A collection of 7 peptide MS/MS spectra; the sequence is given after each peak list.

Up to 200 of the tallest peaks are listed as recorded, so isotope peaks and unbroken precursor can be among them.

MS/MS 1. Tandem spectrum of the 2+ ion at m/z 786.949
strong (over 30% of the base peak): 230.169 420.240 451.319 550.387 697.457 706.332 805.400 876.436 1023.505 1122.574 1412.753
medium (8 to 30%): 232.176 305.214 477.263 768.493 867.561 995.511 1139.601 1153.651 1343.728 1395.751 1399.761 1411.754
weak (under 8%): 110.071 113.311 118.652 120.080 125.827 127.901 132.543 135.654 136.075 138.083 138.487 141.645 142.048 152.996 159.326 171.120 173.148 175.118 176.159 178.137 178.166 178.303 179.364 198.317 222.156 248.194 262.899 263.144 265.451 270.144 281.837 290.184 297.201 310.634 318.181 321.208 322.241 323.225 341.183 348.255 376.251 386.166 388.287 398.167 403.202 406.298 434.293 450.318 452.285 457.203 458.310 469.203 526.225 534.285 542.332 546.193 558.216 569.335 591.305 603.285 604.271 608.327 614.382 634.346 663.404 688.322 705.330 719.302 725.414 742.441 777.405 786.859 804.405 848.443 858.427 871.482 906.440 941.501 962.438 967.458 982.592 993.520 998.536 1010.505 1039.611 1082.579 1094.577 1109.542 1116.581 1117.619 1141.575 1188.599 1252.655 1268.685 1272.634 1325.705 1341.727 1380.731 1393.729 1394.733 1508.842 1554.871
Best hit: [TMTpro]-DGGGDVAFVK[TMTpro]
Est. probability: 0.99
Could also be: n/a
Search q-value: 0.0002
Assignments:
451.32  y(1)
550.39  y(2)
697.46  y(3)
768.49  y(4)
867.56  y(5)
982.59  y(6)
1039.61  y(7)
1153.65  y(9)
420.24  b(1)
477.26  b(2)
534.29  b(3)
591.31  b(4)
706.33  b(5)
805.40  b(6)
876.44  b(7)
1023.51  b(8)
1122.57  b(9)
688.32  b(5)-18
858.43  b(7)-18
777.41  a(6)
848.44  a(7)
995.51  a(8)
1094.58  a(9)
318.18  internal VAF
120.08  Imm-F
305.21  tag ion

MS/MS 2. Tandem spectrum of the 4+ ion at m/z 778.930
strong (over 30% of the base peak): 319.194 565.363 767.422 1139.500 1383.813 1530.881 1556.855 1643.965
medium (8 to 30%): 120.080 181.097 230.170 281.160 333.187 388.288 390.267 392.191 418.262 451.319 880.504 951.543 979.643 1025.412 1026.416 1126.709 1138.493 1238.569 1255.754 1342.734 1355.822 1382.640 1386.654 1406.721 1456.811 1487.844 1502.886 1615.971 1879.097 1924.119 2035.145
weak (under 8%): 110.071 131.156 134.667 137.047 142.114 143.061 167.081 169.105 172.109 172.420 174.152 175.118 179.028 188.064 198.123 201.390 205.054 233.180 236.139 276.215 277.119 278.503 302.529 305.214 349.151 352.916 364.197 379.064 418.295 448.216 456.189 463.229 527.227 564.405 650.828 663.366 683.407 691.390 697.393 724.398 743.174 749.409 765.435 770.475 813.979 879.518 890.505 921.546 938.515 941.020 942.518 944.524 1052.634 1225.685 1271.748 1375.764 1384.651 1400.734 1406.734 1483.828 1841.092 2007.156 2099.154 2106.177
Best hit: [TMTpro]-K[TMTpro]IEFEQFLPM[Oxidation]M[Oxidation]QAISNNK[TMTpro]
Est. probability: 0.98
Could also be: n/a
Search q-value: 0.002
Assignments:
451.32  y(1)
565.36  y(2)
879.52  y(5)
979.64  b(3)
1126.71  b(4)
1255.75  b(5)
1383.81  b(6)
1530.88  b(7)
1643.97  b(8)
944.52  b(10)^2
749.41  y(4)-17
683.41  b(6)-18^2
813.98  b(8)-17^2
2099.15  b(12)-64
1355.82  a(6)
1502.89  a(7)
1615.97  a(8)
1556.86  precursor^2
120.08  Imm-F
305.21  tag ion

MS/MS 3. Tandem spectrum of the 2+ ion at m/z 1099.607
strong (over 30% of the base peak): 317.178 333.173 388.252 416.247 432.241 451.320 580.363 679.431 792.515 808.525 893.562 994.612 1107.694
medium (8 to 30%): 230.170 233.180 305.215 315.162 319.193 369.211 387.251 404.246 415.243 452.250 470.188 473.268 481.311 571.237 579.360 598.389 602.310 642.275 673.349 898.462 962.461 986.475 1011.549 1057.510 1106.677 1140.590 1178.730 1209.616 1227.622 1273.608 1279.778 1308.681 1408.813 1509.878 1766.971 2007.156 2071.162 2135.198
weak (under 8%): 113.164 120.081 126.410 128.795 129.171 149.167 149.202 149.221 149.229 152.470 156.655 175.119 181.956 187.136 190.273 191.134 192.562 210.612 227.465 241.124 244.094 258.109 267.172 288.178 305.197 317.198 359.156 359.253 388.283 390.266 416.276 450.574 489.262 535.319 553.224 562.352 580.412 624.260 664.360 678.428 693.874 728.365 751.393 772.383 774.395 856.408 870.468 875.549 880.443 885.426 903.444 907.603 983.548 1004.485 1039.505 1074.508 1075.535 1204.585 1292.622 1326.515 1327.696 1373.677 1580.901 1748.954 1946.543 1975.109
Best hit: [TMTpro]-M[Oxidation]FESFIESVPLFK[TMTpro]
Est. probability: 0.99
Could also be: n/a
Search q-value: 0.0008
Assignments:
451.32  y(1)
598.39  y(2)
808.53  y(4)
907.60  y(5)
452.25  b(1)
728.37  b(3)
962.46  b(5)
1075.54  b(6)
1204.59  b(7)
535.32  b(2)-64
664.36  b(3)-64
751.39  b(4)-64
898.46  b(5)-64
1011.55  b(6)-64
1140.59  b(7)-64
1227.62  b(8)-64
1273.61  b(8)-18
120.08  Imm-F
305.22  tag ion

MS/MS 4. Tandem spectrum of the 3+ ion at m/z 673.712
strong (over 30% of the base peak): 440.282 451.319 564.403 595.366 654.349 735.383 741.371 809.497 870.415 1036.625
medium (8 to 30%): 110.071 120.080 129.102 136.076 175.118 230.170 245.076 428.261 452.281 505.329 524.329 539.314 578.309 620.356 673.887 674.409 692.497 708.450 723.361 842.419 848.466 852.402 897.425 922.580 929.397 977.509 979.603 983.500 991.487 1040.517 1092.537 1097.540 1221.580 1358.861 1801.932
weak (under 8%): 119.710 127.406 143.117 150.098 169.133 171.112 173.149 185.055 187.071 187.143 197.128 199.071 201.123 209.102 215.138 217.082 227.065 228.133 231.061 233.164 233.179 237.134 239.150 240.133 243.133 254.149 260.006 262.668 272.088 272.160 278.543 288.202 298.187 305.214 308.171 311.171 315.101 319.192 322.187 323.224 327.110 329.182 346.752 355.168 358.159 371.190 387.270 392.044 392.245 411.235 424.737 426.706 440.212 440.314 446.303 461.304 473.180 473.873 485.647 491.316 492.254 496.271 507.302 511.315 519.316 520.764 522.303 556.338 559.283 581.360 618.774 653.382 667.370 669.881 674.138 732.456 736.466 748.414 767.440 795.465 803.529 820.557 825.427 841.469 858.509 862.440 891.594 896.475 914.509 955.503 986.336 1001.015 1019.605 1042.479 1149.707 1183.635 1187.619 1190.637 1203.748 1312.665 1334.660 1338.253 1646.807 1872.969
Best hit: [TMTpro]-FSDSEIGGITIAHVIR
Est. probability: 0.99
Could also be: n/a
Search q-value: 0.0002
Assignments:
175.12  y(1)
288.20  y(2)
387.27  y(3)
524.33  y(4)
262.67  y(4)^2
595.37  y(5)
298.19  y(5)^2
708.45  y(6)
809.50  y(7)
922.58  y(8)
979.60  y(9)
1036.63  y(10)
1149.71  y(11)
452.28  b(1)
539.31  b(2)
741.37  b(4)
870.42  b(5)
983.50  b(6)
1040.52  b(7)
1097.54  b(8)
507.30  y(4)-17
1019.61  y(10)-17
723.36  b(4)-18
852.40  b(5)-18
511.32  a(2)
842.42  a(5)
955.50  a(6)
143.12  internal IG-28
171.11  internal IG
187.14  internal IT-28
197.13  internal IT-18
199.07  internal SE-18
209.10  internal AH
215.14  internal IT
217.08  internal SE
228.13  internal IGG
237.13  internal HV
243.13  internal EI
254.15  internal GIT-18
272.16  internal GIT
308.17  internal AHV
322.19  internal IAH
329.18  internal GGIT
110.07  Imm-H
120.08  Imm-F
305.21  tag ion

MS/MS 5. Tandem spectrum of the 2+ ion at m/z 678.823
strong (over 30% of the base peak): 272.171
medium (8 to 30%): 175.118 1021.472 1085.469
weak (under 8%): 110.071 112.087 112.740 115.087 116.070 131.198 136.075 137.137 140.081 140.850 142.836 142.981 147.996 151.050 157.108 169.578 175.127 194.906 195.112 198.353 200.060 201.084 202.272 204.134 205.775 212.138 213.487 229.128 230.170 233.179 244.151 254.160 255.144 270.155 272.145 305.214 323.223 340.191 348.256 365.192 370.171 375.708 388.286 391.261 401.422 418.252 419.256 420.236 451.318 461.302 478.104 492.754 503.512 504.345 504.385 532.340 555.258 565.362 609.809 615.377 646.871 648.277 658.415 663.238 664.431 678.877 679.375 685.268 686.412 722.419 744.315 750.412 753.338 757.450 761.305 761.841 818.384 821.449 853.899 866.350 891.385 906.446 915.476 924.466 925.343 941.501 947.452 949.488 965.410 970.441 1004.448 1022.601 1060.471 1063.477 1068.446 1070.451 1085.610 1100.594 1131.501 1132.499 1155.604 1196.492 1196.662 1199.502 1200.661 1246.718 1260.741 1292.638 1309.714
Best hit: [+304.2071]-NIM[+15.9949]AAC[+45.9877]DPR
Est. probability: 0.90
Could also be: n/a
Assignments:
175.12  y(1)
272.17  y(2)
419.26  b(1)
532.34  b(2)
750.41  b(4)
821.45  b(5)
970.44  b(6)
1085.47  b(7)
157.11  y(1)-18
254.16  y(2)-18
255.14  y(2)-17
370.17  y(3)-17
761.31  y(7)-64
615.38  b(3)-64
686.41  b(4)-64
757.45  b(5)-64
906.45  b(6)-64
1021.47  b(7)-64
1068.45  b(7)-17
391.26  a(1)
504.35  a(2)
722.42  a(4)
112.09  Imm-R-17
305.21  tag ion

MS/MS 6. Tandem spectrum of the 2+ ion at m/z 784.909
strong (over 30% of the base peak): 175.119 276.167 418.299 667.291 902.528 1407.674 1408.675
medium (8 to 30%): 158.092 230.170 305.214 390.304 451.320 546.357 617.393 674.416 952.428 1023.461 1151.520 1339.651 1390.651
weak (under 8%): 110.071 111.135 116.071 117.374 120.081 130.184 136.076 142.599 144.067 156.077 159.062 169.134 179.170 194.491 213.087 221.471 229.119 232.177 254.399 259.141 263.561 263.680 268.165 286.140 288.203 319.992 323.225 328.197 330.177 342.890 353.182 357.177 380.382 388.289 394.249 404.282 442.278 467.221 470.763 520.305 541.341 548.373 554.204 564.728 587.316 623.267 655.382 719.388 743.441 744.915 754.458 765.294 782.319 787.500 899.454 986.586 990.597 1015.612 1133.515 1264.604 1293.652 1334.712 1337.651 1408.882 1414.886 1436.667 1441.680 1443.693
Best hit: [+304.2071]-LQAGIDLC[+45.9877]ETR
Est. probability: 0.90
Could also be: n/a
Assignments:
175.12  y(1)
276.17  y(2)
554.20  y(4)
667.29  y(5)
782.32  y(6)
952.43  y(8)
1023.46  y(9)
1151.52  y(10)
418.30  b(1)
546.36  b(2)
617.39  b(3)
674.42  b(4)
787.50  b(5)
902.53  b(6)
1015.61  b(7)
1293.65  b(9)
158.09  y(1)-17
259.14  y(2)-17
765.29  y(6)-17
1133.52  y(10)-18
390.30  a(1)
229.12  internal ID
286.14  internal GID
357.18  internal AGID
305.21  tag ion

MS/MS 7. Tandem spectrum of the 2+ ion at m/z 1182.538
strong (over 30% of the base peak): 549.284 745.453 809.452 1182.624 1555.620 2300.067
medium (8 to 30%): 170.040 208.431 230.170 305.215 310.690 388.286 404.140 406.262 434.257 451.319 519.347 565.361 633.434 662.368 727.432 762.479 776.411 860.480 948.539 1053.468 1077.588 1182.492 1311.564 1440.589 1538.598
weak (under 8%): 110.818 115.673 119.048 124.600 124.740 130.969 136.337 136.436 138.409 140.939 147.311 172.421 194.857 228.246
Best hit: [+304.2071]-EDLNC[+45.9877]QEEEDPM[+15.9949]NK[+304.2071]
Est. probability: 0.90
Could also be: n/a
Assignments:
451.32  y(1)
565.36  y(2)
809.45  y(4)
434.26  b(1)
549.28  b(2)
662.37  b(3)
776.41  b(4)
1053.47  b(6)
1440.59  b(9)
1555.62  b(10)
745.45  y(4)-64
860.48  y(5)-64
1538.60  b(10)-17
406.26  a(1)
305.22  tag ion

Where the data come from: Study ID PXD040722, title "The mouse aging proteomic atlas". Organism of origin: Mus musculus. Cleavage enzyme: trypsin. Acquired on Orbitrap Fusion Lumos.